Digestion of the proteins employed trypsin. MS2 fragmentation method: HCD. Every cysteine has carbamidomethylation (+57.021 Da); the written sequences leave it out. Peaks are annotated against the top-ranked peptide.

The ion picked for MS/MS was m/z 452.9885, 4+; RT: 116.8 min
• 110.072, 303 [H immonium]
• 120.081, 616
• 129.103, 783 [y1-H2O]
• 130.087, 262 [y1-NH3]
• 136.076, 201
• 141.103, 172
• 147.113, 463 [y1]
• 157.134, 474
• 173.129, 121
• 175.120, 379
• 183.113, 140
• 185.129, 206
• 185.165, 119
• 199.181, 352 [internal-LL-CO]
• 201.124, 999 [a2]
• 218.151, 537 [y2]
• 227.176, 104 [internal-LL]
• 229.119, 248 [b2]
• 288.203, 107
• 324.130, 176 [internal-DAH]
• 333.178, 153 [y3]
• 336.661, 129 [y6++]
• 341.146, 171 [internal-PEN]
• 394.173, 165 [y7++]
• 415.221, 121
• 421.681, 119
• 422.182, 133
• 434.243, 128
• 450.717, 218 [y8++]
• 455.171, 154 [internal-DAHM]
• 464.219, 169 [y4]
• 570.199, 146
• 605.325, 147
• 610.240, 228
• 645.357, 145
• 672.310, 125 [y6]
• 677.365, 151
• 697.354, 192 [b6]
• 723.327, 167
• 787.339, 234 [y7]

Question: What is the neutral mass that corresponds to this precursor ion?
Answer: A neutral mass of 1807.925 Da follows from (m/z − 1.00728) × 4.

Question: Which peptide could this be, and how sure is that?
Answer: DLKPENVLLDAHMN(deam)AK (confidence 0.99)

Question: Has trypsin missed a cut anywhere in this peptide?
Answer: No, none.